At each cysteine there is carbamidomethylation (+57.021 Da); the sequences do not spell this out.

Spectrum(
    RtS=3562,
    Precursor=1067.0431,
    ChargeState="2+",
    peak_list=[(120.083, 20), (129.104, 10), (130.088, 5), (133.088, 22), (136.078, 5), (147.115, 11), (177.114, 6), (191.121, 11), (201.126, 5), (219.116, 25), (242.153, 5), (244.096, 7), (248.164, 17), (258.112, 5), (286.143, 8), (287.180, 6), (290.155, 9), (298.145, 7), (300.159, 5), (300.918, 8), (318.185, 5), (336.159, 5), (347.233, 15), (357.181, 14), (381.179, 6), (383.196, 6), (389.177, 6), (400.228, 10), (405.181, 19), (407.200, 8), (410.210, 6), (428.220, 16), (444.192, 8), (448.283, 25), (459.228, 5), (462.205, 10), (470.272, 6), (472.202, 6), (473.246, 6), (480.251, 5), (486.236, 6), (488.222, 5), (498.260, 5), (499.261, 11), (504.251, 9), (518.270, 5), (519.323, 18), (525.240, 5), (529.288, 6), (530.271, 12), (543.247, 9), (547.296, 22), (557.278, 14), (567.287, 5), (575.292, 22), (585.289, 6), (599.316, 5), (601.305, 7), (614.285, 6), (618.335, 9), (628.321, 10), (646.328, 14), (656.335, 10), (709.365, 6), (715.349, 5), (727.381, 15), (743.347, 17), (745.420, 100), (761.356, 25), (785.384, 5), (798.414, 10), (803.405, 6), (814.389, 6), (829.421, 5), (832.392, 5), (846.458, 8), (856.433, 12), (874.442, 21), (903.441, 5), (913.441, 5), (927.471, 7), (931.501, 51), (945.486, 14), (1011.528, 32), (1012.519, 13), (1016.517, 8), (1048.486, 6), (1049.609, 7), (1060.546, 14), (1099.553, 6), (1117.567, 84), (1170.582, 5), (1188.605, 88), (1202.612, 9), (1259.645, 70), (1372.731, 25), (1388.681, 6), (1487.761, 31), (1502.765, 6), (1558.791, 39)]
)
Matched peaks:
y1: 147.115
y2: 248.164
y3: 347.233
y4: 448.283
y5: 519.323
y7: 745.420
y8: 931.501
y9: 1060.546
y10: 1117.567
y11: 1188.605
y12: 1259.645
y13: 1372.731
y14: 1487.761
y15: 1558.791
b2: 219.116
b3: 290.155
b4: 405.181
b5: 462.205
b6: 575.292
b7: 646.328
b8: 761.356
b9: 874.442
b10: 945.486
b11: 1016.517
y1-H2O: 129.104
y1-NH3: 130.088
y10-H2O: 1099.553
b5-H2O: 444.192
b6-H2O: 557.278
b7-H2O: 628.321
b8-H2O: 743.347
b9-H2O: 856.433
b10-H2O: 927.471
a2: 191.121
a6: 547.296
a7: 618.335
int(TV): 201.126
int(GLA): 242.153
int(AN(deam)G): 244.096
int(AAN(deam)): 258.112
int(N(deam)GL): 286.143
int(PEA): 298.145
int(LAD): 300.159
int(AN(deam)GL): 357.181
int(PEATV): 498.260
int(PEATVT): 599.316
imm(F): 120.083
Likeliest peptide: FAAN(deam)GLADLAAGEWPEATVTK
Reliability: confident
Modified residues: deamidation on N4 | Molecular formula: C96H145N23O32 | Precursor mass error: +13.6 ppm | Bond coverage: 18 of 20 | Residues the ladder does not order: F1-A2, P15-E16

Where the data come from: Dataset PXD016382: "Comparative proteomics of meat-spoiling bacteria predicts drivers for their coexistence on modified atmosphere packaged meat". The sample: material: bacterial cells; medium: meat simulation medium; time: exponential growth phase. Digestion: trypsin. Fragmentation: HCD; instrument: Q Exactive HF-X.